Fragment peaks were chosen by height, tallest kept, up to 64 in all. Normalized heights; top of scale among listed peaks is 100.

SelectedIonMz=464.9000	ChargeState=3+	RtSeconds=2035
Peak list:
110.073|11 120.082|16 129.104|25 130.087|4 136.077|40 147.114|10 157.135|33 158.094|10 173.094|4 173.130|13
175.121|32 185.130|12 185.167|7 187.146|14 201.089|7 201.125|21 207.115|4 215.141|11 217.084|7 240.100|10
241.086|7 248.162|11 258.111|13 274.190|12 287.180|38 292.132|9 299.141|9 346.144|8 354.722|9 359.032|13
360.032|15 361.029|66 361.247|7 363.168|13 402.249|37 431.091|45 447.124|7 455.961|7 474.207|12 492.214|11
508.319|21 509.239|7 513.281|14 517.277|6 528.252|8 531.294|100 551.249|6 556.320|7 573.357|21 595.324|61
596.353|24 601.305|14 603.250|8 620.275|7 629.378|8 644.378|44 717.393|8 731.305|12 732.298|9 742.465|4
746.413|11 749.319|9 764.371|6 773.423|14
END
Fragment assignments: 136.077: immonium Y, 158.094: y1-NH3, 175.121: y1, 274.190: y2, 292.132: b2, 346.144: b3-NH3, 363.168: b3, 402.249: y3, 474.207: b4-H2O, 492.214: b4, 513.281: y4-H2O, 531.294: y4, 603.250: b5-NH3, 620.275: b5, 644.378: y5, 731.305: b6-H2O, 732.298: b6-NH3, 749.319: b6, 773.423: y6
Rank 1: QYAEQELEQVR (99%)
Calculated mass: 1391.6681 Da | Precursor error: +7.2 ppm | Share of listed intensity explained: 38% | Backbone bonds with an ion: 9 of 10 | Source protein: Stromal interaction molecule 2 (STIM2, Q9P246) | Taxon: Homo sapiens | Measured neutral mass: 1391.678 Da

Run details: Organism: Homo sapiens. Digest: trypsin. Fragmentation method: HCD.